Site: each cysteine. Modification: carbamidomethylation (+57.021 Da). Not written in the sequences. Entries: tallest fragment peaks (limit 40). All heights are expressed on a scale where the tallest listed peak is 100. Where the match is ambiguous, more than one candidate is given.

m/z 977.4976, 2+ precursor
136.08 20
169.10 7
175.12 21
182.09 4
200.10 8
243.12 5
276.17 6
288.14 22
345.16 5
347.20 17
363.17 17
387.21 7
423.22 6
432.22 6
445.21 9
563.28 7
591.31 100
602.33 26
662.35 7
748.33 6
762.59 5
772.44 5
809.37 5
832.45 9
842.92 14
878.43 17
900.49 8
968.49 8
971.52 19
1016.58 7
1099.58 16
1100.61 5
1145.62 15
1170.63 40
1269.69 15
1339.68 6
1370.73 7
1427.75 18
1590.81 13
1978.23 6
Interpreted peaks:
y1	175.12
y2	276.17
y3	347.20
y5	563.28
y6	662.35
y8	832.45
y10	1016.58
y11	1145.62
y16(2+)	842.92
y17(2+)	878.43
b8	809.37
y4-NH3	445.21
parent-H2O(2+)	968.49
Top hit: VVAGQCGHEALAVVTDATR [99%]
Theoretical neutral mass: 1952.9738 Da | Intensity explained: 26% | Bond coverage: 10 of 18 | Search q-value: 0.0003 | From protein: Oxidoreductase, short chain dehydrogenase/reductase family (MXAN_4206, Q1D4P2) | Taxon: Myxococcus xanthus | Observed mass: 1952.981 Da | Stretches of unproven order: G4-H8, A10-L11, A12-V13, T15-D16

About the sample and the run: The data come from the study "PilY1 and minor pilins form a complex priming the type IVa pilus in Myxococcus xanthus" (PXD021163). Sample source (organism): Myxococcus xanthus DK 1622. Cells lysed in 2% SLS at 95 °C, reduced (TCEP), alkylated (iodoacetamide), acetone precipitated, trypsin digested, C18 desalted; nanoLC C18 120 min gradient on Q Exactive Plus, data-dependent MS/MS, label-free quantification (iBAQ). The sample: strain: DK1622 derivative. Proteins were proteolysed with trypsin.